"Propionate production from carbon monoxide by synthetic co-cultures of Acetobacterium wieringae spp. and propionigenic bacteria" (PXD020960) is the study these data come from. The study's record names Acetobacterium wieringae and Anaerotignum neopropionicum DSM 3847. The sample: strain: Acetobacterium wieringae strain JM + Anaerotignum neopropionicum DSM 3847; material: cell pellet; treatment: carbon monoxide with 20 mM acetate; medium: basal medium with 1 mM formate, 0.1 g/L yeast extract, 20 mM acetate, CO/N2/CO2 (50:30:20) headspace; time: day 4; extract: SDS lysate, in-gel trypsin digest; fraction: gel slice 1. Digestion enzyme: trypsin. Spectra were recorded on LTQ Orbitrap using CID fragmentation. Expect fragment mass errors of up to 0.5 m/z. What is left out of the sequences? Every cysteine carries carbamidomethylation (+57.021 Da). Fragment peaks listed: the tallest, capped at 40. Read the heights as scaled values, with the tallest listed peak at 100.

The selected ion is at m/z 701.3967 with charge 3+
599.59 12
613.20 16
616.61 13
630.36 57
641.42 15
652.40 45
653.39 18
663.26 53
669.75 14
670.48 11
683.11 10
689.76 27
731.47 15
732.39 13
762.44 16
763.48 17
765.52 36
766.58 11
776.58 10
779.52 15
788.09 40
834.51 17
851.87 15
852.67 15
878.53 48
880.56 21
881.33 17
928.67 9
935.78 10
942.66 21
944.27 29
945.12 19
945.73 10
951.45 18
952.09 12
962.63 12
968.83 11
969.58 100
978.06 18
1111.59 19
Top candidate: DVGAGKLPDEELLINHILR - 99%
PTMs: none
Calculated monoisotopic mass: 2101.1532 Da
Mass error: +7.2 ppm
Share of listed intensity explained: 47%
Protein match: Coenzyme A biosynthesis bifunctional protein CoaBC (coaBC, A0A5D0WHF3)
Protein positions: 162-180
Observed mass: 2101.168 Da
Order taken from the database: G3-A4, G5-K6, D9-E11, N15-R19
What each peak is: 630.36 is y17 3+, 641.42 is b7, 652.40 is y5, 653.39 is y5 isotope, 663.26 is y18 3+, 669.75 is b13 2+, 683.11 is y11 2+, 731.47 is y12 2+, 765.52 is y6, 766.58 is y6 isotope, 788.09 is y13 2+, 851.87 is b16 2+ or y14 2+, 878.53 is y7, 880.56 is y15 2+, 1111.59 is b11